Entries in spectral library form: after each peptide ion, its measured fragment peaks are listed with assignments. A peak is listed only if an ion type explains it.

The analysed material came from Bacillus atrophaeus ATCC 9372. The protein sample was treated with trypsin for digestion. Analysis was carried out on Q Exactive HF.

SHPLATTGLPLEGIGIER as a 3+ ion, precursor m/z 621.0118
(983.549 100) y9
(773.414 95) y7
(644.369 74) y6
(183.148 60) PL-CO internal
(878.469 53) b9
(492.280 50) y9^2
(765.388 43) b8
(474.266 41) y4
(886.493 35) y8
(211.144 34) PL internal
(747.378 32) b8-H2O
(175.119 30) y1
(850.471 21) a9
(225.097 18) b2
(506.273 17) b5
(340.186 16) PLE internal
(860.459 12) b9-H2O
(397.209 12) PLEG internal
(488.267 10) b10^2
(374.192 9) b8-H2O^2
(965.539 8) y9-H2O
(587.346 7) y5
(755.402 7) y7-H2O
(171.113 6) GL internal
P(correct): 0.99